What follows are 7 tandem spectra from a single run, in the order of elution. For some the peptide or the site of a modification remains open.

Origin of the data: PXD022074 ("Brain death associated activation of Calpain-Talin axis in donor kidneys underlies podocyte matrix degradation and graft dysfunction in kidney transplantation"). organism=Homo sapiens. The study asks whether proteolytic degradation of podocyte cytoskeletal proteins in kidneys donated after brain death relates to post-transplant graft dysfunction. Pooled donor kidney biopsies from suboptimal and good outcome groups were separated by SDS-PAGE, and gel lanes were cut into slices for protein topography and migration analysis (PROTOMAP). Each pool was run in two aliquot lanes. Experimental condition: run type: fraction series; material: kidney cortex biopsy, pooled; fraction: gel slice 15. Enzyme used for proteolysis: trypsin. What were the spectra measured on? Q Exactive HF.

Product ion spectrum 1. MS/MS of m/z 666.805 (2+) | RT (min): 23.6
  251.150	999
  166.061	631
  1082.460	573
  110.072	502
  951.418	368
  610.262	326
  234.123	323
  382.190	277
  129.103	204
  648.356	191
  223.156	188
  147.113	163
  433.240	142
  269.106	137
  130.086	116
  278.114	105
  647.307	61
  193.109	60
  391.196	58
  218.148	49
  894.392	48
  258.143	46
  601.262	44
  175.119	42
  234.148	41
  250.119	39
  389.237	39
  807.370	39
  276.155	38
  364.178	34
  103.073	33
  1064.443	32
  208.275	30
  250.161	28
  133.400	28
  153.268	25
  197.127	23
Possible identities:
  IHMGSC[Carbamidomethyl]AE[Methyl]NTAK | very likely, 85%
Modified residues: carbamidomethylation on C6 and methylation on E8; Residues whose order the peaks leave open: C6-E8, N9-T10
Interpreted peaks: 147.11: y1, 218.15: y2, 433.24: y4, 807.37: y7, 894.39: y8, 951.42: y9, 1082.46: y10, 610.26: y11++, 251.15: b2, 382.19: b3, 129.10: y1-H2O, 130.09: y1-NH3, 1064.44: y10-H2O, 601.26: y11-H2O++, 364.18: b3-H2O, 223.16: a2, 269.11: HM internal, 110.07: imm(H)

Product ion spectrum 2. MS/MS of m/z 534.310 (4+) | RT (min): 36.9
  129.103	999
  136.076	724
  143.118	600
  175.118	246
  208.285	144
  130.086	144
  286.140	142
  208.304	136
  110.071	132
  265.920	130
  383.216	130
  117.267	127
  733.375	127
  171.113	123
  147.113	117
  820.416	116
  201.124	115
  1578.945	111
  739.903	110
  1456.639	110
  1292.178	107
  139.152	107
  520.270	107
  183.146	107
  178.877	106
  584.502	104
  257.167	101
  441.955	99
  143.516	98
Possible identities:
  AVDIKKPLVSVYSNVHAHR isolated at M+1 | very likely, 90%
Modified residues: none; Residues whose order the peaks leave open: A1-V2, I4-K6, P7-Y12, N14-V15, A17-H18
Interpreted peaks: 175.12: y1, 383.22: y3, 520.27: y4, 733.38: y6, 820.42: y7, 739.90: y13++, 171.11: b2, 286.14: b3, 143.12: a2, 110.07: imm(H), 136.08: imm(Y)

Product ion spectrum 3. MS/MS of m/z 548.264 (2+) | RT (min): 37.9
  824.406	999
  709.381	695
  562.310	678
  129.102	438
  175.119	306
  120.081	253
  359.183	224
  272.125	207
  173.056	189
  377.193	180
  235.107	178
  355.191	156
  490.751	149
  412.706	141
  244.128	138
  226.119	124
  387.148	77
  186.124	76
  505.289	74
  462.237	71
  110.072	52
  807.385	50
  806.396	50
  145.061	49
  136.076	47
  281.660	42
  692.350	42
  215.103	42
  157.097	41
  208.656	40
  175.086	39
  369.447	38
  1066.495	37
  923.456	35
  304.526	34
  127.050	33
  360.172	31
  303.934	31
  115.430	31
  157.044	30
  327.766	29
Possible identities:
  DGVDFGKW[Oxidation]R | very likely, 90%
Modified residues: oxidation on W8; Residues whose order the peaks leave open: none
Interpreted peaks: 175.12: y1, 377.19: y2, 505.29: y3, 562.31: y4, 281.66: y4++, 709.38: y5, 355.19: y5++, 824.41: y6, 412.71: y6++, 462.24: y7++, 490.75: y8++, 173.06: b2, 272.13: b3, 387.15: b4, 360.17: b7++, 359.18: y2-H2O, 692.35: y5-NH3, 806.40: y6-H2O, 807.39: y6-NH3, 145.06: a2, 244.13: a3, 129.10: GV-CO internal, 157.10: GV internal, 186.12: GK internal, 215.10: VD internal, 120.08: imm(F)

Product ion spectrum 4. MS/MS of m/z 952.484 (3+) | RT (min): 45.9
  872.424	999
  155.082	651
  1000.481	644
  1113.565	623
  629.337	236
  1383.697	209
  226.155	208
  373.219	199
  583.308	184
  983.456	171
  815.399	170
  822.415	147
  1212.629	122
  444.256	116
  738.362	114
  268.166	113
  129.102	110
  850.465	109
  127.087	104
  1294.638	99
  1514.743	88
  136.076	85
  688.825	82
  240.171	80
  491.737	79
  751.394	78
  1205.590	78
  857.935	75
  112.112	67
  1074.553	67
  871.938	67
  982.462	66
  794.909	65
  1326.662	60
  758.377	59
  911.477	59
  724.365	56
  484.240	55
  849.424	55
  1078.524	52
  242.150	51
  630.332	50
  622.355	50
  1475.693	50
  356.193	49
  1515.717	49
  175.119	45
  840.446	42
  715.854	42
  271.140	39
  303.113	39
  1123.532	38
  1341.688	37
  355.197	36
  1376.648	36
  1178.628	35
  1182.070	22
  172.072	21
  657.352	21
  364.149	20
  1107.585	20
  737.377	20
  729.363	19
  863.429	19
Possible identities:
  [Delta:H(2)C(2)]-AGIPKEEVKEAYMGNVLQGGEGQAPTR | very likely, 85%
Modified residues: an acetaldehyde adduct on the N-terminus; Residues whose order the peaks leave open: A1-G2, P4-K5, K9-A11, G22-Q23, P25-T26
Interpreted peaks: 175.12: y1, 373.22: y3, 444.26: y4, 629.34: y6, 758.38: y7, 815.40: y8, 872.42: y9, 1000.48: y10, 1113.57: y11, 1212.63: y12, 1326.66: y13, 1383.70: y14, 1514.74: y15, 1182.07: y22++, 1294.64: y24++, 155.08: b2, 268.17: b3, 622.36: b6, 751.39: b7, 850.47: b8, 1178.63: b11, 822.42: b15++, 871.94: b16++, 356.19: y3-NH3, 982.46: y10-H2O, 983.46: y10-NH3, 491.74: y10-H2O++, 863.43: b16-NH3++, 127.09: a2, 240.17: a3, 172.07: GN internal, 226.16: PK internal, 242.15: LQ internal, 271.14: GNV internal, 303.11: MGN internal, 355.20: PKE internal, 364.15: EAY internal, 484.24: PKEE internal, 583.31: PKEEV internal, 136.08: imm(Y)

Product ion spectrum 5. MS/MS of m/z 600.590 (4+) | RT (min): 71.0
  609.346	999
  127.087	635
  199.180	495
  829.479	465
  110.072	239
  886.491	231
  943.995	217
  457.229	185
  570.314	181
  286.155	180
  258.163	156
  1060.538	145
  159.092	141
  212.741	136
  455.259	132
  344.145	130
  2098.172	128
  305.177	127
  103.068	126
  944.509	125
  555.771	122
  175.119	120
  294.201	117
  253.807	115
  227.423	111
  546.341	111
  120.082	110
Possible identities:
  VWLIDDILEKINSHLPSHIR isolated at M+1 | very likely, 90%
Modified residues: none; Residues whose order the peaks leave open: V1-W2, L3-D5, D6-L15, P16-I19
Interpreted peaks: 175.12: y1, 609.35: y5, 305.18: y5++, 886.49: y15++, 286.16: b2, 258.16: a2, 344.15: IDD internal, 457.23: LIDD internal, 110.07: imm(H), 159.09: imm(W)

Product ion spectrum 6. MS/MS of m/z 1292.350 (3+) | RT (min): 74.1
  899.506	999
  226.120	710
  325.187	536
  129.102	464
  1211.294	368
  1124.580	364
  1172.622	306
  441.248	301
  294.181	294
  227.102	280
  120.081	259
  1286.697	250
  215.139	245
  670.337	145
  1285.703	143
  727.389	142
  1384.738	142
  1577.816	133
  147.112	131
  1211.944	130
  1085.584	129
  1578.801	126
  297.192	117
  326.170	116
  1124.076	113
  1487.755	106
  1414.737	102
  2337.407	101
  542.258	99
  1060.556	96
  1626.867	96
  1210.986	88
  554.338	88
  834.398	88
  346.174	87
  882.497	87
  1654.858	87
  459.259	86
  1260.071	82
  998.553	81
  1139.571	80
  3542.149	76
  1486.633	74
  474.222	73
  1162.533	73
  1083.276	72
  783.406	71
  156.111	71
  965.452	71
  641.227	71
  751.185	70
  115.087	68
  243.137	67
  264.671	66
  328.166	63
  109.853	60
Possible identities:
  ELPQVSFVKLEAEGVPEVSEKYEISSVPTFLFFK isolated at M+2 | very likely, 90%
Modified residues: none; Residues whose order the peaks leave open: E1-L2, P3-V15, P16-K21, P28-F30
Interpreted peaks: 147.11: y1, 294.18: y2, 441.25: y3, 554.34: y4, 899.51: y7, 998.55: y8, 1085.58: y9, 1172.62: y10, 1285.70: y11, 1414.74: y12, 1577.82: y13, 1124.08: y19++, 243.14: b2, 1626.87: b15, 1487.76: b27++, 129.10: y1-H2O, 783.41: b7-H2O, 727.39: b13-NH3++, 215.14: a2, 226.12: PQ internal, 227.10: PE internal, 325.19: PQV internal, 326.17: VPE internal, 328.17: PTF-H2O internal, 346.17: PTF internal, 459.26: PTFL internal, 670.34: PEVSEK internal, 120.08: imm(F), 1124.58: y19++ isotope, 1286.70: y11 isotope

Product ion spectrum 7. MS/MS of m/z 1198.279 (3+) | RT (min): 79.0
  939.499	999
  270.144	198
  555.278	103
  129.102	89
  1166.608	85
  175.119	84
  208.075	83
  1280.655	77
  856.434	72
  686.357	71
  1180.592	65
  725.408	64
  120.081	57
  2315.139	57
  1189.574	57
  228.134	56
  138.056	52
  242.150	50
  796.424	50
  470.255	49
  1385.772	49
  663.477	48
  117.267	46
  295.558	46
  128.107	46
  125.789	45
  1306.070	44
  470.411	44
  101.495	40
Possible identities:
  [Acetyl]-LNIGDLQVTKETIEDVEEMLNNLPGVTSVHSR | long shot, 35%
Interpreted peaks: 175.12: y1, 686.36: y6, 939.50: y9, 470.26: y9++, 1166.61: y11, 1280.66: y12, 270.14: b2, 555.28: b5, 796.42: b7, 856.43: b15++, 725.41: b13-H2O++, 128.11: a1, 242.15: a2, 228.13: NI internal